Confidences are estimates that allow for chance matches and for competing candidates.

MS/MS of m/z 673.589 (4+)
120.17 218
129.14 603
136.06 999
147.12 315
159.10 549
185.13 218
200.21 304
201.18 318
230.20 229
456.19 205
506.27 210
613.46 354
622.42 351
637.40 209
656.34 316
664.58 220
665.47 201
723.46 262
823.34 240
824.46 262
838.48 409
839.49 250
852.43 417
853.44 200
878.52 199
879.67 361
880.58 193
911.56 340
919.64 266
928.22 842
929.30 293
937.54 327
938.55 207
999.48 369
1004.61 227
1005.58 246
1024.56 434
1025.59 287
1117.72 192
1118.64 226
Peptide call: TGANPGFHEAVGDTLSLSVDTPQHLK
Conf.: 90%
Next best: none found
Explained intensity: 40%; Bonds covered: 10 of 25; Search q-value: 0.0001; Protein: Angiotensin-converting enzyme (A0A913XTC7); Taxon: Exaiptasia diaphana; Precursor neutral mass: 2690.327 Da
Annotation:
120.17	imm. F
129.14	y1-H2O
147.12	y1
159.10	b2
230.20	b3
456.19	b9^2
622.42	y5
637.40	y18^3
723.46	y6
838.48	y7
839.49	y7 13C
911.56	b9
937.54	y8
938.55	y8 13C
1024.56	y9
1025.59	y9 13C

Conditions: Species: Exaiptasia diaphana. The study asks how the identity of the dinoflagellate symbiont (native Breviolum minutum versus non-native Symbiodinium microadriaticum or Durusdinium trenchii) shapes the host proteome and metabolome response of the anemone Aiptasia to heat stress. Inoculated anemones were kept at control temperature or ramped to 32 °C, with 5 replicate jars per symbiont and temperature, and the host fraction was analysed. Conditions of this sample: material: host tissue fraction (symbionts removed). Enzyme used for proteolysis: trypsin. The fragmentation method was HCD, and the measurements were made on Orbitrap Fusion Lumos. Fragment m/z values are accurate only to about 0.5.